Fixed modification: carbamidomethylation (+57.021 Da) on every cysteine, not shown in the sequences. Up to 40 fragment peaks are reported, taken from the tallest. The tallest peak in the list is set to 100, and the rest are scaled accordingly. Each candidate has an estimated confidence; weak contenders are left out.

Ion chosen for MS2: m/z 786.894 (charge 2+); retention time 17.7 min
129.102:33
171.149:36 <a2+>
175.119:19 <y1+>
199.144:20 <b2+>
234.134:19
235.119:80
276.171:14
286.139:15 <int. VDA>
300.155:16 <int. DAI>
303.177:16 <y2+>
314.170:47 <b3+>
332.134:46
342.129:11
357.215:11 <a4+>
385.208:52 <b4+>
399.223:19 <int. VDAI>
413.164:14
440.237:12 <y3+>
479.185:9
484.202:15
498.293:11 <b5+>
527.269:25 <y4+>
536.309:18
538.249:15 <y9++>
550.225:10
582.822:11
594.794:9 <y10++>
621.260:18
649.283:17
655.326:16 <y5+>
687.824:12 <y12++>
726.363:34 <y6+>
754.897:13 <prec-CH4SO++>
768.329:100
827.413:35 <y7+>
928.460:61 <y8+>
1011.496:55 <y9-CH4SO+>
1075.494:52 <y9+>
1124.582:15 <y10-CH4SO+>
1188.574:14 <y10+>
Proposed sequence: VVDAIM(ox)TTAQSHQR (prob. 0.99)
Modified residues: oxidation on M6 | Elemental formula: C64H109N21O23S | Matched intensity: 60% | From protein: ATP-dependent 6-phosphofructokinase, platelet type (PFKP, Q01813) | Precursor neutral mass: 1571.773 Da | Stretches of unproven order: none

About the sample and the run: The sample under study is from Homo sapiens. How were the ions fragmented? By HCD.